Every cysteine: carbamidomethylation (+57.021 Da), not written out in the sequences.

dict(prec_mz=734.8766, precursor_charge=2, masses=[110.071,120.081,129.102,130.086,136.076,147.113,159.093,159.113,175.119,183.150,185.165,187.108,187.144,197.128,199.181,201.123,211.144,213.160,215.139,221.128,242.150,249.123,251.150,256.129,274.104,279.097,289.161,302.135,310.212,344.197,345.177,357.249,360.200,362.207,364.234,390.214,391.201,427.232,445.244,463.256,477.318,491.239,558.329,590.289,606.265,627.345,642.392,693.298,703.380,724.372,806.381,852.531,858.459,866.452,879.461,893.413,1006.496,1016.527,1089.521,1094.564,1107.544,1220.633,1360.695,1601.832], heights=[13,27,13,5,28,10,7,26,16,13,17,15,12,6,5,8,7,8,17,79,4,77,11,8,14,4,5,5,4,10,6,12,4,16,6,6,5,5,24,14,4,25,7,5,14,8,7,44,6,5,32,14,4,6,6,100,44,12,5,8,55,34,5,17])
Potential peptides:
  TFLTLSLSDMANR 99%
Molecular formula: C63H105N17O21S | Precursor error: -0.4 ppm | Intensity explained: 64% | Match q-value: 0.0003 | Measured neutral mass: 1467.739 Da
Peaks accounted for:
893.413 → y8
221.128 → a2
249.123 → b2
1107.544 → y10
1006.496 → y9
693.298 → y6
1220.633 → y11
806.381 → y7
120.081 → imm(F)
491.239 → y4
445.244 → b4-H2O
215.139 → internal LT
175.119 → y1
362.207 → b3
606.265 → y5
463.256 → b4
187.144 → internal LT-CO
344.197 → b3-H2O
201.123 → internal LS
558.329 → b5-H2O
197.128 → internal LT-H2O
289.161 → y2
360.200 → y3

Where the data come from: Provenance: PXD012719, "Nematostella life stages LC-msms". The sample was sourced from Nematostella vectensis. Digested with trypsin. MS instrument: Q Exactive. Peaks come from MaxQuant's processed lists, in which most multiply charged fragments are given as 1+.